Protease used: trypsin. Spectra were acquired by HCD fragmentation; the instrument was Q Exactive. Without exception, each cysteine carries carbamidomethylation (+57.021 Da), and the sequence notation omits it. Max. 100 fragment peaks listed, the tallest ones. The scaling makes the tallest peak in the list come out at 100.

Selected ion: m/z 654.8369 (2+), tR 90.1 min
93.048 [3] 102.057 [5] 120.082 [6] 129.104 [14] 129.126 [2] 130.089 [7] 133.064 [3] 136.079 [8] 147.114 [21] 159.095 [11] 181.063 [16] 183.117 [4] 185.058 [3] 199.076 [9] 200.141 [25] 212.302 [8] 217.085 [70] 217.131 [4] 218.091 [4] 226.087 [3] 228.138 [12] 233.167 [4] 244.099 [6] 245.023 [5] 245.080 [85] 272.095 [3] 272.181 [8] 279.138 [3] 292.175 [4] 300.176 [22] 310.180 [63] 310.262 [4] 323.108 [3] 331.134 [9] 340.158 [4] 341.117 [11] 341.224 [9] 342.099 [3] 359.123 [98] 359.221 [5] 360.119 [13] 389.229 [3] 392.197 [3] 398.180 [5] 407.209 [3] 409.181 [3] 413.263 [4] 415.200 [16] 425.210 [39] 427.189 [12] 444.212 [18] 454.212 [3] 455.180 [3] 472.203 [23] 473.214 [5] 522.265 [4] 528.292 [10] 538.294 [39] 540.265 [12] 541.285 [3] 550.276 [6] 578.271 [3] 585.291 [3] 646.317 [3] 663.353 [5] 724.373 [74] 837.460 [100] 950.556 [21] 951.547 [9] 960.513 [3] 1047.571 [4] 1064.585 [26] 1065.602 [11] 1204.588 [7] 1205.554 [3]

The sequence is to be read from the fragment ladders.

The precursor's neutral mass is 1307.659 Da, given m/z 654.8369 and charge 2+.

Start at 19.018 (water plus a proton) and follow the y series from the C-terminus:
y1 147.114: +128.096 = K
y2 310.180: +163.066 = Y
y3 425.210: +115.030 = D
y4 538.294: +113.084 = L/I
y5 724.373: +186.079 = W
y6 837.460: +113.087 = L/I
y7 950.556: +113.096 = L/I
y8 1064.585: +114.029 = N
Mass difference, last y ion to MH+: 244.08 = a gap (could be D + E, or M(+15.99) + P, in either order)

From a start of one proton (1.007), the b ions read from the N-terminal end:
b2 245.080: +244.073 = a gap (could be D + E, or M(+15.99) + P, in either order)
b3 359.123: +114.043 = N
b4 472.203: +113.080 = L/I
b5 585.291: +113.088 = L/I

The steps fix <244.073>NLLWLDYK, where a mass stands for residues that they leave open. Mass does not tell L from I, so L stands for either.

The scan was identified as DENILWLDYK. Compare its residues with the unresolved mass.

244.073: DE, 244.070 by calculation
Peptide mass: 1307.640 Da (calculated).

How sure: 0.99
Fragment matches: Imm-E (102.057), y1-H2O (129.104), y1-NH3 (130.089), Imm-Y (136.079), y1 (147.114), Imm-W (159.095), NI-CO internal (200.141), a2 (217.085), a2 M+1 (218.091), NI internal (228.138), b2 (245.080), LW-CO internal (272.181), LW internal (300.176), y2 (310.180), a3 (331.134), b3-H2O (341.117), NIL internal (341.224), b3-NH3 (342.099), b3 (359.123), WLD internal (415.200), y3 (425.210), a4 (444.212), b4-NH3 (455.180), b4 (472.203), y4 (538.294), WLDY internal (578.271), b5 (585.291), precursor-NH3²⁺ (646.317), y5 (724.373), y6 (837.460), y7 (950.556), y8-NH3 (1047.571), y8 (1064.585)